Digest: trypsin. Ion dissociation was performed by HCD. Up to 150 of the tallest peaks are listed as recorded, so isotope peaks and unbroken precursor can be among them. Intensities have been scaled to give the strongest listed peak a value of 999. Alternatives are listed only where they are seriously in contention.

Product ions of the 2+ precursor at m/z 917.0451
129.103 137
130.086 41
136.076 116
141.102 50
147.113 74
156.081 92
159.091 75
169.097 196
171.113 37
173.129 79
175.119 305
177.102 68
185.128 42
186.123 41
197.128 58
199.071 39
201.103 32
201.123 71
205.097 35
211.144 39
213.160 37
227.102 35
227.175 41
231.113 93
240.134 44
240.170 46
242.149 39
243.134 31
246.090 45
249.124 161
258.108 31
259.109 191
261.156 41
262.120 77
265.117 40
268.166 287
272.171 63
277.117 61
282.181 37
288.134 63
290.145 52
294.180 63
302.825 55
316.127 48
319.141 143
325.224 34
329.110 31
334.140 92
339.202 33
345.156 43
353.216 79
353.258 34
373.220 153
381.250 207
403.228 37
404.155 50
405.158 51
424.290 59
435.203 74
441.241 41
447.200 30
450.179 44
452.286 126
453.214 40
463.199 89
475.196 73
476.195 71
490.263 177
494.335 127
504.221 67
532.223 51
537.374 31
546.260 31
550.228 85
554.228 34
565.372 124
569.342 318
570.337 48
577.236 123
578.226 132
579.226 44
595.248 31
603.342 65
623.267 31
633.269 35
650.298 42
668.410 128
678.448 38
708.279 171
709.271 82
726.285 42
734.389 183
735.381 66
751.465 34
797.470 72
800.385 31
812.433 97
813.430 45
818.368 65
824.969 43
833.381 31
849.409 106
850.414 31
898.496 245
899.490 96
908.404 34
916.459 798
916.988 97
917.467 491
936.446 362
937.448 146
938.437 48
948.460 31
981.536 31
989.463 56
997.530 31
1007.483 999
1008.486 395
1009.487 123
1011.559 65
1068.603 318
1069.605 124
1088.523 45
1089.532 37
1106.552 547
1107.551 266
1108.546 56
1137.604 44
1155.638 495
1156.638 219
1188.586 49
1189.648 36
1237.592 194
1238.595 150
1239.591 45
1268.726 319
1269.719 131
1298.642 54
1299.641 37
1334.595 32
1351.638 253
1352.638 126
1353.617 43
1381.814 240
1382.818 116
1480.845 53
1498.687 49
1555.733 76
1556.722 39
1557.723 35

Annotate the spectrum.
| m/z | ion |
|---|---|
| 175.12 | y1 |
| 373.22 | y3 |
| 569.34 | y5 |
| 668.41 | y6 |
| 898.50 | y8 |
| 1068.60 | y10 |
| 1155.64 | y11 |
| 1268.73 | y12 |
| 1381.81 | y13 |
| 185.13 | b2 |
| 282.18 | b3 |
| 353.22 | b4 |
| 452.29 | b5 |
| 565.37 | b6 |
| 678.45 | b7 |
| 325.22 | a4 |
| 424.29 | a5 |
| 537.37 | a6 |
| 240.13 | internal APA |
| 268.17 | internal PAV |
| 294.18 | internal PVP |
| 339.20 | internal APAV |
| 381.25 | internal PAVL |
| 494.34 | internal PAVLL |
| 1069.61 | y10 isotope |
| 1156.64 | y11 isotope |
| 1269.72 | y12 isotope |
| 1382.82 | y13 isotope |

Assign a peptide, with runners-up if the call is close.
#1 LAPAVLLSGLTEVPVPTR: 0.99
Looks chimeric with: EFGFNMVASDMISLDR (2+, m/z 916.42): b2 277.12, y2 290.15, b3 334.14, y3 403.23, y4 490.26, b5 595.25, y5 603.34, y6 734.39, y7 849.41, y8 936.45, y9 1007.48, y10 1106.55, y11 1237.59, y12 1351.64, y14 1555.73